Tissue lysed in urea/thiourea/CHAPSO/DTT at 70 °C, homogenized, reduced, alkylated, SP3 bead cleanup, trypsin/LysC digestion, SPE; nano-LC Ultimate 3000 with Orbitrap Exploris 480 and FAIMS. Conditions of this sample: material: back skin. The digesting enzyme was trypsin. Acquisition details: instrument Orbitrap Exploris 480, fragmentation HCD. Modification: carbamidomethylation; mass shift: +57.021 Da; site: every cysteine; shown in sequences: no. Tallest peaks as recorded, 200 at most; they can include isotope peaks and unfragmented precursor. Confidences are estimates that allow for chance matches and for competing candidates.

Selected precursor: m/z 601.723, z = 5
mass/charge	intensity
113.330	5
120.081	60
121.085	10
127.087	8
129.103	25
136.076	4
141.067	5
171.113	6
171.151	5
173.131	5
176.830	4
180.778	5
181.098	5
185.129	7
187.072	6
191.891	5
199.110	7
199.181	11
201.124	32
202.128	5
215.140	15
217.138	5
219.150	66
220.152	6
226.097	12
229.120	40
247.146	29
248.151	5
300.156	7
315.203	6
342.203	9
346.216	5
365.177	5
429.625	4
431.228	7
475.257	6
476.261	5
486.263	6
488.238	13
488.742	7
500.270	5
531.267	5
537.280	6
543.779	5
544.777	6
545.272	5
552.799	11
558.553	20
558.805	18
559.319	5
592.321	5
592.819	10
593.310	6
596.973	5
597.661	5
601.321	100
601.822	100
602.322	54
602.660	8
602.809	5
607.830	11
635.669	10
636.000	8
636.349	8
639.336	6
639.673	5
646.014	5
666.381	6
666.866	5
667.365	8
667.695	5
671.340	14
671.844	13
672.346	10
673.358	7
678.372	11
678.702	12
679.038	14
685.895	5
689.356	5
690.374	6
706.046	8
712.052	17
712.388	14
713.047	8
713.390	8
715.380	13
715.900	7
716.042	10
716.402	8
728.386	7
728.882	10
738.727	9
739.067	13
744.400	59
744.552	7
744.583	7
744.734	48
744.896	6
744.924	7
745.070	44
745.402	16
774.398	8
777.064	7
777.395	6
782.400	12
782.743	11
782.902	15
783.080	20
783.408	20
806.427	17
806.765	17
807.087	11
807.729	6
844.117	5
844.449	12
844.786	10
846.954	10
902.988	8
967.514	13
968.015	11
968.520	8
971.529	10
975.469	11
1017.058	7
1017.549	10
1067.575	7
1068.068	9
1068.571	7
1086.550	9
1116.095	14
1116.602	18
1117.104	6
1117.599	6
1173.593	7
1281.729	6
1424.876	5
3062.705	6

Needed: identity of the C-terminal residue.
K, that is, lysine.

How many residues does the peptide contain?
Length: 26 residues.

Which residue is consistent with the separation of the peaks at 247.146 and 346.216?
With a residue mass of 99.068, valine (V) matches the gap of 99.070.

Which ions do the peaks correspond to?
imm. F = 120.081; imm. F isotope = 121.085; y1-H2O = 129.103; imm. Y = 136.076; a2 = 219.150; a2 isotope = 220.152; b2 = 247.146; b2 isotope = 248.151; int(LAD) = 300.156; int(VEL) = 342.203; b3 = 346.216; b4 = 475.257; y9++ = 486.263; y10++ = 543.779; y11++ = 607.830; y17+++ = 678.372; y17+++ isotope = 678.702; y17+++ 2nd isotope = 679.038; y12++ = 689.356; y18+++ = 712.052; y18+++ isotope = 712.388; y19+++ = 744.400; y19+++ isotope = 744.734; y19+++ 2nd isotope = 745.070; y19+++ 3rd isotope = 745.402; b7 = 774.398; y13++ = 782.400; y13++ isotope = 782.902; y13++ 2nd isotope = 783.408; y21+++ = 806.427; y21+++ isotope = 806.765; y22+++ = 844.117; y22+++ isotope = 844.449; y22+++ 2nd isotope = 844.786; y15++ = 902.988; y16++ = 967.514; y16++ isotope = 968.015; y16++ 2nd isotope = 968.520; y9 = 971.529; y17++ = 1017.058; b17++ = 1017.549; y18++ = 1067.575; y18++ isotope = 1068.068; y18++ 2nd isotope = 1068.571; y10 = 1086.550; y19++ = 1116.095; y19++ isotope = 1116.602; y19++ 2nd isotope = 1117.104; y19++ 3rd isotope = 1117.599; y20++ = 1173.593

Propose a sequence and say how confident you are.
FVVELADPTVELKWYKN[Deamidated]GQEIRPSGK (99%)

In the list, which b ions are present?
b2, b3, b4, b7 and b17.

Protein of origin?
Myosin-binding protein C, slow-type (MYBPC1, A0A803SP25, Anolis carolinensis), residues 300 to 325; the same sequence is also encoded elsewhere (other genes: 1).

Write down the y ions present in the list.
y9, y10, y11, y12, y13, y15, y16, y17, y18, y19, y20, y21 and y22.

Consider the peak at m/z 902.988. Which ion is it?
The ion y15++ accounts for m/z 902.988: the last 15 residues (LKWYKNGQEIRPSGK), charge 2+.